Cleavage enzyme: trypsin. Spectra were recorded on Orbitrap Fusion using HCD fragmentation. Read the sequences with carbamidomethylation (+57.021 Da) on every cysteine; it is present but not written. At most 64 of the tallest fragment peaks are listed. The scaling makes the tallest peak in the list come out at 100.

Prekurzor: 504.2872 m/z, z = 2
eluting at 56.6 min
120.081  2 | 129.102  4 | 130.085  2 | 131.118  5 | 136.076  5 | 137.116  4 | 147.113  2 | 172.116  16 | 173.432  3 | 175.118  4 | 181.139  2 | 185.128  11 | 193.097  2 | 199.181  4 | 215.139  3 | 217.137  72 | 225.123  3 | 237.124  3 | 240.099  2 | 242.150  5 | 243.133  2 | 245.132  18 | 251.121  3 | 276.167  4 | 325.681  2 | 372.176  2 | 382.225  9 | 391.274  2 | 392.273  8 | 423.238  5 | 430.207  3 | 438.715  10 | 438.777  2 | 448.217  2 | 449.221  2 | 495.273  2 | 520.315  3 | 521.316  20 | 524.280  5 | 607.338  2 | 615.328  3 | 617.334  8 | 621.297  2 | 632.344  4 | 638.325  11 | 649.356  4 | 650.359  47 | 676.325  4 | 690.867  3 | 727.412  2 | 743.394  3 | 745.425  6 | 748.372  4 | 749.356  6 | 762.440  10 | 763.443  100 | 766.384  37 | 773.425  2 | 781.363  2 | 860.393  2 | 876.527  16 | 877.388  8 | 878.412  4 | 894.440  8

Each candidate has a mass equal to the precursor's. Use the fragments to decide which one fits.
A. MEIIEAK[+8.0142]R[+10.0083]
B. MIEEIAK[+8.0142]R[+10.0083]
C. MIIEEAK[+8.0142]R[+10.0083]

MIIEEAK[+8.0142]R[+10.0083], listed as C.

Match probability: 99%
Explained peaks:
185.13: y1
215.14: internal IE-CO
217.14: a2
225.12: internal IE-H2O
243.13: internal IE
245.13: b2
325.68: y5^2
372.18: internal IEE
382.23: y6^2
392.27: y3
521.32: y4
632.34: y5-H2O
650.36: y5
745.43: y6-H2O
763.44: y6
876.53: y7